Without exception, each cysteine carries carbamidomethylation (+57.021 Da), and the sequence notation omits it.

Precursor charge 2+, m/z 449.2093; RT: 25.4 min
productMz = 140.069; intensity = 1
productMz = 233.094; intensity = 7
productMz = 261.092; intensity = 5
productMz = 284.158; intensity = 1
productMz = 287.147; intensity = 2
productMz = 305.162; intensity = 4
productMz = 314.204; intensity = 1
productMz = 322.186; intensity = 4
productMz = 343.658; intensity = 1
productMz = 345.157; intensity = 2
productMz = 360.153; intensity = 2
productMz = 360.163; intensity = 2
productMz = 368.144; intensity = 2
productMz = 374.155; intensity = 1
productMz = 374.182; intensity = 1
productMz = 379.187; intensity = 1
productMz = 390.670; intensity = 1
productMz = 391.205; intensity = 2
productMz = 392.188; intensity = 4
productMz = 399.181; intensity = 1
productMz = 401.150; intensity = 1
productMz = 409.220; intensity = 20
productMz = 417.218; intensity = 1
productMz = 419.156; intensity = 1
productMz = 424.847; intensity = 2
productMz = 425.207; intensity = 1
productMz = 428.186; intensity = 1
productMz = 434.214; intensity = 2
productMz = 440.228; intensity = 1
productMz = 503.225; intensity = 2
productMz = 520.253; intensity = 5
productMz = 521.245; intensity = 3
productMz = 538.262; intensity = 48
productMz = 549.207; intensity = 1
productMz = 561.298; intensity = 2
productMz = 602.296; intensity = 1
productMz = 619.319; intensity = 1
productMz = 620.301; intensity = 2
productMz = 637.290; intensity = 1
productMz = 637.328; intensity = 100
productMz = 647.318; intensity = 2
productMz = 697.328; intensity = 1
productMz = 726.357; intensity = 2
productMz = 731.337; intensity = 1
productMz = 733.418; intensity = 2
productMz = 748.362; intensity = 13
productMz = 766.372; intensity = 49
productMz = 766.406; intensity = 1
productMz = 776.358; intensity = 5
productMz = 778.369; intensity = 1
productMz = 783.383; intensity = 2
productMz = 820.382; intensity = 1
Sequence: MEVESFR (very strong)
Formula: C38H60N10O13S
Bonds covered: 5 of 6
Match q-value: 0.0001
Measured neutral mass: 896.404 Da
Order taken from the database: F6-R7
Interpreted peaks: 233.09 [a2], 261.09 [b2], 305.16 [y2-NH3], 322.19 [y2], 360.16 [b3], 391.21 [y3-H2O], 392.19 [y3-NH3], 409.22 [y3], 520.25 [y4-H2O], 521.25 [y4-NH3], 538.26 [y4], 619.32 [y5-H2O], 620.30 [y5-NH3], 637.33 [y5], 748.36 [y6-H2O], 766.37 [y6]

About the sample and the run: Taxonomy: Caulobacter vibrioides NA1000. Cleavage enzyme: trypsin. MS used: timsTOF Pro.